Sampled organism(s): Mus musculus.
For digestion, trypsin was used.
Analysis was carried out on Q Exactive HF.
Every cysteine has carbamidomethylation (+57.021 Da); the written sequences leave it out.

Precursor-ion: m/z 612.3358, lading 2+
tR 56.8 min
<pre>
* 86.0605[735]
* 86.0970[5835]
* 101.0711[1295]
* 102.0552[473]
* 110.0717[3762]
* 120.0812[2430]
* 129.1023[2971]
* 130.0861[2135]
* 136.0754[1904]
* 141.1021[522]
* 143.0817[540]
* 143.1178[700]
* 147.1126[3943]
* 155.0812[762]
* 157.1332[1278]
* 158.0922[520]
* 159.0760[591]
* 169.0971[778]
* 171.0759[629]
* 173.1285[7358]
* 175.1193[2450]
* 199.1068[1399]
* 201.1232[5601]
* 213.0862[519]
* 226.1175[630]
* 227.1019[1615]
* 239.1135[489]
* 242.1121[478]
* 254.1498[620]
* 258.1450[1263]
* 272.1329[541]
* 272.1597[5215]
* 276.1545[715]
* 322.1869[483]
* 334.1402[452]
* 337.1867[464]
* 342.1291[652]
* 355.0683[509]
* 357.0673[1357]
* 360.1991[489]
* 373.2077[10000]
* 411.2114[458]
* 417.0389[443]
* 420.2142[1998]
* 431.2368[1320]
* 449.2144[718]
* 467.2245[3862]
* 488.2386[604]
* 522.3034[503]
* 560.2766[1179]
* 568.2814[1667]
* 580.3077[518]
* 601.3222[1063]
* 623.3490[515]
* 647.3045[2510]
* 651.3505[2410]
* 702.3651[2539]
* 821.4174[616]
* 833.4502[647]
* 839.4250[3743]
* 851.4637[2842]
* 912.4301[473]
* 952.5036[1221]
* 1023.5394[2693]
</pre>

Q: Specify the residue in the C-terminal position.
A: Lysine (K).

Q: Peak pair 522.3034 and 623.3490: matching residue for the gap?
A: The peaks are 101.0456 apart, matching threonine (T) with residue mass 101.0477.

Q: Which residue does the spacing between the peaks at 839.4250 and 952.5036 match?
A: The distance between the peaks is 113.0786, which fits the residue mass of leucine or isoleucine (L/I), 113.0841.

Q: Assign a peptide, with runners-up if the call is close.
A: TVAIHTLDPEK
Certainty: 99%

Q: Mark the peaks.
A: 86.0970 immonium L/I | 102.0552 immonium E | 110.0717 immonium H | 129.1023 y1-H2O | 130.0861 y1-NH3 | 147.1126 y1 | 173.1285 a2 | 199.1068 internal PE-CO | 201.1232 b2 | 213.0862 internal DP | 227.1019 internal PE | 239.1135 internal HT | 254.1498 b3-H2O | 258.1450 y2-H2O | 272.1597 b3 | 276.1545 y2 | 322.1869 internal AIH | 342.1291 internal DPE | 373.2077 y3 | 411.2114 y7-H2O(2+) | 420.2142 y7(2+) | 467.2245 internal HTLD | 488.2386 y4 | 522.3034 b5 | 601.3222 y5 | 623.3490 b6 | 702.3651 y6 | 821.4174 y7-H2O | 833.4502 b8-H2O | 839.4250 y7 | 851.4637 b8 | 952.5036 y8 | 1023.5394 y9

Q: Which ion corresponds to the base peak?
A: m/z 373.2077 is labelled y3, which refers to the last 3 residues (PEK), charge 1+.

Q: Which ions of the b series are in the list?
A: b2, b3, b5, b6 and b8.